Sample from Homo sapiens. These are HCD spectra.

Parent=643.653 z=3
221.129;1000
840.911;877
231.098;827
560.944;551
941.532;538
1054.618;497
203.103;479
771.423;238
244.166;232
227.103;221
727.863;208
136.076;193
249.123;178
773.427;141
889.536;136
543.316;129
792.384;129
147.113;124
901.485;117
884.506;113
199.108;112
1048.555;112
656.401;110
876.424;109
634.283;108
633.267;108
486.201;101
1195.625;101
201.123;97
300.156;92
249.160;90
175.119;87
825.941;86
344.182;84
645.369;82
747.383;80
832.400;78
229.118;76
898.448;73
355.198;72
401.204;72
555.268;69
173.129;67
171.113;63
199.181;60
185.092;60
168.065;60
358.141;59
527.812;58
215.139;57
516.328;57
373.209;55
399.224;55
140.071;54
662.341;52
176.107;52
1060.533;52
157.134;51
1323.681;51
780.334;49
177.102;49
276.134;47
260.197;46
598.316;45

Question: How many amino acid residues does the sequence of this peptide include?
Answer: Number of residues: 15.

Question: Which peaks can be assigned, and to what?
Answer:
221.129: a2
840.911: y13^2
560.944: y13^3
727.863: y11^2
249.123: b2
773.427: y6
792.384: y12^2
147.113: y1
901.485: y7
1048.555: y8
633.267: int. PEMQF
486.201: int. PEMQ
1195.625: y9
645.369: y5
832.400: y13-17^2
358.141: int. PEM
516.328: y4
662.341: y10^2
1323.681: y10
780.334: int. PEMQFF
598.316: y9^2

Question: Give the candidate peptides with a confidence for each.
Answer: TFPEMQFFQQENVRK
Conf.: 0.99
Other possibilities: none
Probably co-isolated: TELGLDLGLEPK (2+, m/z 642.86): b2 231.098, y2 244.166, b3 344.182, y3 373.209, b4 401.204, y5 543.316, y6 656.401, y7 771.423, y8 884.506, y9 941.532, y10 1054.618